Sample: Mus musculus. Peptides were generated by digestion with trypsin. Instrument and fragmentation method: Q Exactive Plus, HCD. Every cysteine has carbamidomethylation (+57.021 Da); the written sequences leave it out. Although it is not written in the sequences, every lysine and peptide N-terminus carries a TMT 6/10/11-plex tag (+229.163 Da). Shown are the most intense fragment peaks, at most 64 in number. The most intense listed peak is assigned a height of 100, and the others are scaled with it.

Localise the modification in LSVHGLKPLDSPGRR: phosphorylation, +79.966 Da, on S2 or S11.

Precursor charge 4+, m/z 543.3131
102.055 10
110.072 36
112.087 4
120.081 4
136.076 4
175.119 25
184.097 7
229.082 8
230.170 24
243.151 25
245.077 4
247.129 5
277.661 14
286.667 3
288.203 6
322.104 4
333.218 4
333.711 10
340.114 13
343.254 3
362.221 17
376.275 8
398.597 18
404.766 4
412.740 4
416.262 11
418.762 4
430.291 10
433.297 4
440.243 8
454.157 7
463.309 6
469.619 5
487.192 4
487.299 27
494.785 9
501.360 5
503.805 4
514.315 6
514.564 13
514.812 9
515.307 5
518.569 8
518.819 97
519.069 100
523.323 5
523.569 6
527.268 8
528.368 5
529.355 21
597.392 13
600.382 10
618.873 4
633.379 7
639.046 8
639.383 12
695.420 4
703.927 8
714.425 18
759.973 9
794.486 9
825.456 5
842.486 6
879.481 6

The evidence from b5++ at 362.221, b7+++ at 398.597 and b3 at 529.355 fits S11 and not S2. The modification is assigned to S11: LSVHGLKPLDS[+79.9663]PGRR.

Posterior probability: 99%
Annotation: 519.069 parent-H3PO4++++ 13C; 518.819 parent-H3PO4++++; 110.072 imm. H; 175.119 y1; 243.151 y4++; 230.170 whole tag; 529.355 b3; 398.597 b7+++; 362.221 b5++; 277.661 y5-H3PO4++; 597.392 b7++; 333.711 b4++; 430.291 b2; 794.486 b11-H3PO4++; 759.973 b10++; 440.243 y8-H3PO4++; 703.927 y11-H3PO4++; 879.481 y8-H3PO4; 528.368 int(GLK); 501.360 a3; 112.087 imm. R-NH3; 618.873 y9-H3PO4++; 418.762 b6++; 343.254 b1